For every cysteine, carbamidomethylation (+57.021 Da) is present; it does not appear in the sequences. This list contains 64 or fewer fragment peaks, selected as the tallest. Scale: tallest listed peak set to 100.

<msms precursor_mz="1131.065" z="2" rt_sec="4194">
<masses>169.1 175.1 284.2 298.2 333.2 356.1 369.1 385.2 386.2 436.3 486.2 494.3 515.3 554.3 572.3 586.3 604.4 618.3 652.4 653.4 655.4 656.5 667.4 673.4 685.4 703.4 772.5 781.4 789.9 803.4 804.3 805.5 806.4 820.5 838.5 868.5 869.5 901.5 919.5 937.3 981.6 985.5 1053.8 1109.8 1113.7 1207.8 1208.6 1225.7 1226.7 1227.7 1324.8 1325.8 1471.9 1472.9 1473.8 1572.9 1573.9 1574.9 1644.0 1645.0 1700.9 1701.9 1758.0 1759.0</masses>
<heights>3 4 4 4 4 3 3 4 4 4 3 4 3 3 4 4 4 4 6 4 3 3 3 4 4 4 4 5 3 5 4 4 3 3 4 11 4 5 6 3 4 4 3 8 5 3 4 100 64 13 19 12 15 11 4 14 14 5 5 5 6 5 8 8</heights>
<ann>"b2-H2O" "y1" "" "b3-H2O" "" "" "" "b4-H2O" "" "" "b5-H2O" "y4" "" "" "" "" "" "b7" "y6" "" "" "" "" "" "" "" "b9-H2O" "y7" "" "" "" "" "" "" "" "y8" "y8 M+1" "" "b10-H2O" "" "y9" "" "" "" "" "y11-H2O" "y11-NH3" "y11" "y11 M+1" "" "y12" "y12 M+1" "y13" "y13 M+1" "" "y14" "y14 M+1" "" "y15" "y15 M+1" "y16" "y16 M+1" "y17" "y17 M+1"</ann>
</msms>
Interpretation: VSESTGGATFVPFLSEASGYVR
Confidence: 99%
Share of listed intensity explained: 72%; Bond coverage: 13 of 21; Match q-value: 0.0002; Organism: Trypanosoma brucei; Precursor neutral mass: 2260.115 Da; Residues the ladder does not order: V1-T5, P12-F13, A17-S18, G19-V21

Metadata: This one is from Trypanosoma brucei. The study asks how the organizer protein RESC14 shapes protein interactions within the RNA editing substrate binding complex in Trypanosoma brucei mitochondria. RESC6 and RESC8 were TurboID-tagged in a RESC14 RNAi background, biotinylated mitochondrial proteins were pulled down with streptavidin, and the parental 29-13 cells served as the negative control. Experimental condition: strain: procyclic form 29-13; material: mitochondrial extract; extract: streptavidin pulldown of biotinylated proteins; genotype: RESC8-TurboID, RESC14 RNAi. The digesting enzyme was trypsin. Tandem mass spectra were obtained on Orbitrap Fusion Lumos by means of HCD fragmentation. MS2 resolution: low (0.5 m/z tolerance).